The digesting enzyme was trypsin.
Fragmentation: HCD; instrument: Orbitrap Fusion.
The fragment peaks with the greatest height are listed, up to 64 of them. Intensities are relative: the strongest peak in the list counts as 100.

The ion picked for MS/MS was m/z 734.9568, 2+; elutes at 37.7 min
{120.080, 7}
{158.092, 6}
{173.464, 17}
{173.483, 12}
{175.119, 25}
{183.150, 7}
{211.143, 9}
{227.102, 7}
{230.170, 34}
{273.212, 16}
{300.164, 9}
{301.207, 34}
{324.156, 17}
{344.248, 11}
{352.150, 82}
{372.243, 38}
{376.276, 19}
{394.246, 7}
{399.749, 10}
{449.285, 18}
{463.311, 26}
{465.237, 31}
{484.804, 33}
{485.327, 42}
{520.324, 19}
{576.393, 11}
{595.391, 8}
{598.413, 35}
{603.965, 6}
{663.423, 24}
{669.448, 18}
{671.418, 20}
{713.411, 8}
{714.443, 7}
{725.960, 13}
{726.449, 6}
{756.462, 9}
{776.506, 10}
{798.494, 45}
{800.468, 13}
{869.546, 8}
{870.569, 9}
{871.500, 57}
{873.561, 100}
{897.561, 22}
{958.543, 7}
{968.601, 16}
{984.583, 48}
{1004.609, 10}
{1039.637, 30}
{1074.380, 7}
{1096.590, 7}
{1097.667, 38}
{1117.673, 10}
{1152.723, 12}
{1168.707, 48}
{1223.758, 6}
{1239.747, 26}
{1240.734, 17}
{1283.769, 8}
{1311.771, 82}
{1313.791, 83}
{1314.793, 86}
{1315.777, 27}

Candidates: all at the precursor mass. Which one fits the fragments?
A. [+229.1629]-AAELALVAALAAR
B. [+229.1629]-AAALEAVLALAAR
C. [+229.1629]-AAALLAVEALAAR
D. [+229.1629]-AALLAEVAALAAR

It is D, [+229.1629]-AALLAEVAALAAR. Matches among the b and y ions: 12 for A, 9 for B, 11 for C and 18 for D.

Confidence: secure, 99%
Fragment matches:
m/z 158.092: y1-NH3
m/z 175.119: y1
m/z 230.170: cleaved tag
m/z 273.212: a1
m/z 300.164: y3-NH3
m/z 301.207: b1
m/z 344.248: a2
m/z 372.243: b2
m/z 485.327: b3
m/z 598.413: b4
m/z 669.448: b5
m/z 671.418: y7
m/z 726.449: precursor-NH3^2
m/z 798.494: b6
m/z 800.468: y8
m/z 871.500: y9
m/z 897.561: b7
m/z 968.601: b8
m/z 984.583: y10
m/z 1039.637: b9
m/z 1097.667: y11
m/z 1152.723: b10
m/z 1168.707: y12
m/z 1223.758: b11